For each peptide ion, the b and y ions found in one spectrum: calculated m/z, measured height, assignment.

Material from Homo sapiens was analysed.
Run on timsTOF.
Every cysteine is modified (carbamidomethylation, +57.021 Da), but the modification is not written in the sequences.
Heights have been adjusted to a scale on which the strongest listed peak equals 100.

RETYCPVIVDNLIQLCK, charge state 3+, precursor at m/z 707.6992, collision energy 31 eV
453.711  100 "b7²⁺" | 548.286  56 "y4" | 710.293  51 "b5" | 730.864  40 "b12²⁺" | 851.435  53 "b14²⁺"
888.497  7 "y7" | 906.414  31 "b7" | 1019.498  38 "b8" | 1102.593  35 "y9" | 1215.677  35 "y10"

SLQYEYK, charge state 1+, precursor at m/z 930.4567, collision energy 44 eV
310.176  84 "y2" | 329.182  100 "b3" | 492.245  62 "b4" | 602.282  38 "y4" | 621.288  64 "b5"
730.341  50 "y5"

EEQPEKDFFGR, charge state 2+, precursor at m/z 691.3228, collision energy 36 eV
526.277  100 "y4" | 769.399  74 "y6" | 898.442  89 "y7" | 995.495  30 "y8" | 1123.553  61 "y9"
1150.505  47 "b9"

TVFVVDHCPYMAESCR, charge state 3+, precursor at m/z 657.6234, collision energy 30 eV
335.150  64 "y2" | 348.192  12 "b3" | 447.260  14 "b4" | 528.253  53 "b9²⁺" | 546.329  33 "b5"
551.224  30 "y4" | 587.228  56 "y9²⁺" | 622.261  41 "y5" | 655.757  50 "y10²⁺" | 713.271  66 "y11²⁺"
753.302  69 "y6" | 762.805  62 "y12²⁺" | 812.339  69 "y13²⁺" | 885.873  100 "y14²⁺" | 958.445  33 "b8"
1013.418  38 "y8" | 1173.449  15 "y9"

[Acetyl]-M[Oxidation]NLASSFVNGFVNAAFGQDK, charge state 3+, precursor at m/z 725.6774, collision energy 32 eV
390.198  48 "y3" | 447.220  100 "y4" | 594.288  29 "y5" | 665.325  47 "y6" | 736.362  62 "y7"
850.405  92 "y8" | 949.474  29 "y9" | 1153.564  45 "y11" | 1325.620  84 "b12"

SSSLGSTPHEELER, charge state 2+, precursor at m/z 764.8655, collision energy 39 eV
417.246  56 "y3" | 432.209  100 "b5" | 519.241  62 "b6" | 546.288  60 "y4" | 675.331  65 "y5"
812.390  47 "y6" | 909.442  69 "y7" | 1010.490  19 "y8" | 1097.522  22 "y9" | 1154.544  32 "y10"

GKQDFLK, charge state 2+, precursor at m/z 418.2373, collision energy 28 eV
260.197  65 "y2" | 314.182  45 "b3" | 407.265  27 "y3" | 429.209  50 "b4" | 522.292  80 "y4"
576.278  15 "b5" | 650.351  100 "y5" | 689.362  49 "b6" | 778.446  32 "y6"

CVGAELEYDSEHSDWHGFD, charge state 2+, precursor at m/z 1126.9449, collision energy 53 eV
317.128  29 "b3" | 388.165  100 "b4" | 475.194  94 "y4" | 517.208  41 "b5" | 630.292  48 "b6"
661.273  36 "y5" | 759.334  47 "b7" | 776.300  93 "y6" | 863.332  21 "y7" | 1000.391  44 "y8"
1037.424  52 "b9" | 1129.433  29 "y9" | 1216.465  26 "y10" | 1331.492  7 "y11" | 1494.556  34 "y12"